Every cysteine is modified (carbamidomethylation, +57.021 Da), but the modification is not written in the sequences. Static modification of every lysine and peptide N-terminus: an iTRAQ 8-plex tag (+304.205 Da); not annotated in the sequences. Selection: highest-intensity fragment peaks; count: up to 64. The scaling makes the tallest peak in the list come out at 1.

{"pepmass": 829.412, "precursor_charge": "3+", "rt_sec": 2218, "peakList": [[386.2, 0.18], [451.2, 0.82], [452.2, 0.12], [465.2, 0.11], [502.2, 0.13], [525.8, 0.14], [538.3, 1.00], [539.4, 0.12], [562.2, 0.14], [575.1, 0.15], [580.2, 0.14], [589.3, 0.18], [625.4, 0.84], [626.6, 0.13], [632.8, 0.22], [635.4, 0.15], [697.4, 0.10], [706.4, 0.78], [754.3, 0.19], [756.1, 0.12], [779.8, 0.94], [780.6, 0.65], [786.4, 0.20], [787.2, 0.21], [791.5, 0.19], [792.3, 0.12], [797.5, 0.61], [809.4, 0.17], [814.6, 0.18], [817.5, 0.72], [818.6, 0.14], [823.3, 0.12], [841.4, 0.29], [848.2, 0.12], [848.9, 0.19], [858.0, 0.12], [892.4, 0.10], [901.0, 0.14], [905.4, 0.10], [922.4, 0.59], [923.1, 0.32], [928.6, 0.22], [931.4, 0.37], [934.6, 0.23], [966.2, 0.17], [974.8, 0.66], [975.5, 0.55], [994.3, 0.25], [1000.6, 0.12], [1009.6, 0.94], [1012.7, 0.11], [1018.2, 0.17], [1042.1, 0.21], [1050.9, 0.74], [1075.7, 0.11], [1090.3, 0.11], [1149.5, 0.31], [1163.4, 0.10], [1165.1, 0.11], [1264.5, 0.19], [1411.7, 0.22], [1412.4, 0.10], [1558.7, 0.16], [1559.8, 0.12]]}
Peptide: QEPEDFVDFFSSESSK - 99%
Mods: only the fixed ones
Monoisotopic mass: 2485.2110 Da
Matched intensity: 52%
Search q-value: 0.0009
Taxon: Saccharomyces cerevisiae
Measured neutral mass: 2485.214 Da
Stretches of unproven order: Q1-E2, P3-V7
Fragment matches: {"y1": 451.2, "y1 isotope": 452.2, "y2": 538.3, "y2 isotope": 539.4, "b2": 562.2, "y3": 625.4, "b8^2+": 632.8, "b9-H2O^2+": 697.4, "b9^2+": 706.4, "y4": 754.3, "b10^2+": 779.8, "y5": 841.4, "b12-H2O^2+": 858.0, "b13-H2O^2+": 922.4, "y6": 928.6, "b13^2+": 931.4, "b14^2+": 974.8, "b15-H2O^2+": 1009.6, "y7": 1075.7, "b7": 1149.5, "b8": 1264.5, "b9": 1411.7, "b10": 1558.7, "b10 isotope": 1559.8}

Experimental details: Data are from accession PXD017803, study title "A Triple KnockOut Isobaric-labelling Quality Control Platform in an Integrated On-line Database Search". The sample was prepared from Saccharomyces cerevisiae. Yeast digests labelled with TMTpro following the SL-TMT protocol; analysed on Orbitrap Fusion/Fusion Lumos by real-time search SPS-MS3 or high-resolution MS2. Proteins were subjected to digestion with trypsin. The fragmentation method was CID. Fragment tolerance: 0.5 m/z.